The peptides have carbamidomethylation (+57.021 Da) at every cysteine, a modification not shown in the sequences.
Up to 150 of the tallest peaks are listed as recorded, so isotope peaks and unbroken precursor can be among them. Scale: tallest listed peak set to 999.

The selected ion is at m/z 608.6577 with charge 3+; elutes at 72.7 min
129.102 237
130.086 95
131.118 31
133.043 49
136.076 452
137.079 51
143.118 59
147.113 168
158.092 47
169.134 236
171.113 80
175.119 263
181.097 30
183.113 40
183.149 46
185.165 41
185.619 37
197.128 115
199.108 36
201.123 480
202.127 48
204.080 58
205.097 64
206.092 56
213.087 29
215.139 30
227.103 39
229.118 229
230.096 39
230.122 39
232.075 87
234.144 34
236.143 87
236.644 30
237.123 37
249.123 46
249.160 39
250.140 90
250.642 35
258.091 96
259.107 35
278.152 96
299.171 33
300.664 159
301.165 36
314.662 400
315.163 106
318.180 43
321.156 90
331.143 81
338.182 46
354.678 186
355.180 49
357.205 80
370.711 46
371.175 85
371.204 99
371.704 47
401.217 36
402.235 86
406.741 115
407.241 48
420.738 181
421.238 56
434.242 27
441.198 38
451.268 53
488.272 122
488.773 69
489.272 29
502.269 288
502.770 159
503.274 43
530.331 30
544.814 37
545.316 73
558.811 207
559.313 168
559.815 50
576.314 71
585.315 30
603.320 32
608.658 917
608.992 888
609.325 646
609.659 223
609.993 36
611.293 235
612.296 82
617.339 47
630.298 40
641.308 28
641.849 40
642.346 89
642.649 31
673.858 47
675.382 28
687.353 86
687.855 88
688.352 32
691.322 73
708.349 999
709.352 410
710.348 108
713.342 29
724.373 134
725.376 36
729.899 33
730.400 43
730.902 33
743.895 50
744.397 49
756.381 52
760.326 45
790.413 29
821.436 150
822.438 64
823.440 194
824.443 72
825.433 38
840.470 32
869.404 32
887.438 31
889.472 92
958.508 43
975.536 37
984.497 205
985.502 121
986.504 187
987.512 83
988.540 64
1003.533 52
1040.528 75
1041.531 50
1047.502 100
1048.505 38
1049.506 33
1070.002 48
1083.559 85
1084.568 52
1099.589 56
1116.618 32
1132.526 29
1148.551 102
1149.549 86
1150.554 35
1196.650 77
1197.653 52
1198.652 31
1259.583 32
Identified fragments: y1 175.119, y2 338.182, y3 451.268, y4 611.293, y5 708.349, y5^2+ 354.678, y6 821.436, y7 984.497, y8 1083.559, y9 1196.650, b3^2+ 185.619, b4^2+ 250.140, b5^2+ 314.662, b6^2+ 371.204, b7 840.470, b7^2+ 420.738, b8 1003.533, b8^2+ 502.269, b9 1116.618, b9^2+ 558.811, b11^2+ 687.353, b12^2+ 743.895, b13^2+ 825.433, y1-NH3 158.092, y2-NH3 321.156, y3-NH3 434.242, y5-NH3 691.322, b6-NH3 724.373, b7-NH3 823.440, b8-NH3 986.504, b9-NH3 1099.589, a8 975.536, parent^3+ 608.658, internal PC-CO 230.096, internal PC 258.091, internal LPC 371.175, imm. C(cam) 133.043, imm. Y 136.076, imm. Y 13C 137.079, b4^2+ 13C 250.642, b5^2+ 13C 315.163, y5^2+ 13C 355.180, b6^2+ 13C 371.704, b7^2+ 13C 421.238, b8^2+ 13C 502.770, b8^2+ 13C2 503.274, b9^2+ 13C 559.313, b9^2+ 13C2 559.815, parent^3+ 13C 608.992, parent^3+ 13C2 609.325, parent^3+ 13C3 609.659, y4 13C 612.296, b11^2+ 13C 687.855, b11^2+ 13C2 688.352, y5 13C 709.352, b6-NH3 13C 725.376, b12^2+ 13C 744.397, y6 13C 822.438, b7-NH3 13C 824.443, y7 13C 985.502, b8-NH3 13C 987.512, y8 13C 1084.568, y9 13C 1197.653, y9 13C2 1198.652
Interpretation: GRREEIVYLPCIYR (99%)
Calculated monoisotopic mass: 1822.9512 Da | Share of listed intensity explained: 64% | Protein: Methanethiol oxidase (selenbp1, A0A8C4DN00) | Taxon: Dicentrarchus labrax | Observed mass: 1822.951 Da | Stretches of unproven order: G1-R3

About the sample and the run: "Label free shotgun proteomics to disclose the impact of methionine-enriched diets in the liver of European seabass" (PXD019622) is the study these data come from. Organism: Dicentrarchus labrax. Enzyme: trypsin. Acquired on Q Exactive.